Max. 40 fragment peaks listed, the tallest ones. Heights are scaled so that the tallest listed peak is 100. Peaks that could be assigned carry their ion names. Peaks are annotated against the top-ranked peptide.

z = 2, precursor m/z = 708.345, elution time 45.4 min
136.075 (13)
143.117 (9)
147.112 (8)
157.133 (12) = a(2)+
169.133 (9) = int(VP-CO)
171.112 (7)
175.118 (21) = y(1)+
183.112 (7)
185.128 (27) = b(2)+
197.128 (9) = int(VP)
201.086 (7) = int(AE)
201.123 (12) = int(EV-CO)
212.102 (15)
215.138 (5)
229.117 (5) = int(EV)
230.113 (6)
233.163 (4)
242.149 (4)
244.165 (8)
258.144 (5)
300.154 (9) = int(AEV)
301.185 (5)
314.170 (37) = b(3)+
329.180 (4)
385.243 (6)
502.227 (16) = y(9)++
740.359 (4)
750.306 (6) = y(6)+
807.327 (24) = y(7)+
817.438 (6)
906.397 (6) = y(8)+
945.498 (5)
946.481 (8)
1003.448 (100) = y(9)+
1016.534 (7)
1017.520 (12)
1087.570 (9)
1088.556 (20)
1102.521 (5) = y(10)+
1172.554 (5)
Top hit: IAEVPVGPEM[Dioxidation]EGR - strong
Chemical formula: C59H98N16O22S
Calculated monoisotopic mass: 1414.6762 Da
Explained intensity: 62%
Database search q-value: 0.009
Observed mass: 1414.675 Da

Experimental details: Cleavage enzyme: trypsin. Data were collected on Q Exactive.